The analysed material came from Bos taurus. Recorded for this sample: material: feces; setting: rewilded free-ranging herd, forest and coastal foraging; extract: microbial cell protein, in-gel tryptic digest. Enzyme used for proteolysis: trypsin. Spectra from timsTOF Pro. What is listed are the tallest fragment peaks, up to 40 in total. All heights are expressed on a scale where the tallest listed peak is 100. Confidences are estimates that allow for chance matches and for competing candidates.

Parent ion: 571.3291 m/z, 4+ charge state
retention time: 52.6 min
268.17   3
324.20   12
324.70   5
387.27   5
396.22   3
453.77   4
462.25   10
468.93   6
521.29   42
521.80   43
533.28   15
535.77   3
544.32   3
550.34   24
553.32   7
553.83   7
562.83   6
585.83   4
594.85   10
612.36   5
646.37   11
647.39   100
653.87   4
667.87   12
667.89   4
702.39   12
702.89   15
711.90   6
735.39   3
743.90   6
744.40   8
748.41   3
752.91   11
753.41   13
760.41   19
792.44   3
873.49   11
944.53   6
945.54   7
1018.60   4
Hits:
- LGNEKIHLISTQSTIPYVLR (prob. 0.90)
Modifications: none
Molecular formula: C103H172N28O30
Matched intensity: 48%
Bonds covered: 7 of 19
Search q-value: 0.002
Protein match: Fibrinogen gamma chain (FGG, F1MGU7)
Residues: 252-271
Neutral mass: 2281.287 Da
Termini: one end was not made by the enzyme
Order not shown by the fragments: L1-H7, T11-Q12, S13-I15, V18-R20
Peak labels: 324.20 (y5²⁺), 387.27 (y3), 544.32 (b10-H2O²⁺), 550.34 (y4), 553.32 (b10²⁺), 594.85 (b11-H2O²⁺), 647.39 (y5), 667.87 (b12²⁺), 702.39 (b13-H2O²⁺), 702.89 (b13-NH3²⁺), 752.91 (b14-H2O²⁺), 753.41 (b14-NH3²⁺), 792.44 (b7), 1018.60 (b9)